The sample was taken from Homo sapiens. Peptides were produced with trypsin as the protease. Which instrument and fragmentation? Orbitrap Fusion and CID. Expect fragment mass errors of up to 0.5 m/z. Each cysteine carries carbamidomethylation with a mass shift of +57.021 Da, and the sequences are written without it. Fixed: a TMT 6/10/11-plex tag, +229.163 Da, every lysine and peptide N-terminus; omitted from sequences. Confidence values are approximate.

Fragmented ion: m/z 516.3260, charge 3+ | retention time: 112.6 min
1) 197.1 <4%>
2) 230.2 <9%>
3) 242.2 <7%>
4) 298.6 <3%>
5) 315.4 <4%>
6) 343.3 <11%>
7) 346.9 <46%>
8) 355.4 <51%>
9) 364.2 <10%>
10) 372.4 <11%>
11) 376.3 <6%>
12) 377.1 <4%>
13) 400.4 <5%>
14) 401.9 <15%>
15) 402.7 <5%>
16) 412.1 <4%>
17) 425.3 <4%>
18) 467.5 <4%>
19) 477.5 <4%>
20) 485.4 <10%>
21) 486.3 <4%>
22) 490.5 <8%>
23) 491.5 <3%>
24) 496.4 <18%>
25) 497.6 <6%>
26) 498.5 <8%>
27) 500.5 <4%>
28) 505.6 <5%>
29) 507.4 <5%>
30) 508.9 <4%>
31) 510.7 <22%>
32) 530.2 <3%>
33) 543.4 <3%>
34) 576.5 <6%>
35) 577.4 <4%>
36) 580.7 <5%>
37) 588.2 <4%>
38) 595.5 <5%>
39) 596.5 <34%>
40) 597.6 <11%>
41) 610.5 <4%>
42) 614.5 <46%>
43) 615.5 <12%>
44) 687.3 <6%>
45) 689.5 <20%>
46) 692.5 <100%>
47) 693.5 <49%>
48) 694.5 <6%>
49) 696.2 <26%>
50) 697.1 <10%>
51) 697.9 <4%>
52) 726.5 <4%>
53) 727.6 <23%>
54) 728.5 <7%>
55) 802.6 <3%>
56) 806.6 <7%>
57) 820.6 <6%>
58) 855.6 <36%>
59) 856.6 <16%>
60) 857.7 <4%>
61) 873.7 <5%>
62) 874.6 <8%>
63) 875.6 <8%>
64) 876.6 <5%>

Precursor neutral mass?
A neutral mass of 1545.956 Da follows from (m/z − 1.00728) × 3.

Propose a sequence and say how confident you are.
IGITLQPVALHR
Assignment confidence: 99%

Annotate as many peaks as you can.
ion	m/z
y(3)	425.3
y(4)	496.4
y(5)	595.5
y(6)	692.5
y(6)(2+)	346.9
y(7)	820.6
y(8)(2+)	467.5
b(1)	343.3
b(2)	400.4
b(4)	614.5
b(5)	727.6
b(6)	855.6
b(4)-18	596.5
a(1)	315.4
a(2)	372.4
a(3)	485.4
parent-18(3+)	510.7
y(4) iso1	497.6
b(4)-18 iso1	597.6
b(4) iso1	615.5
y(6) iso1	693.5
b(5) iso1	728.5
b(6) iso1	856.6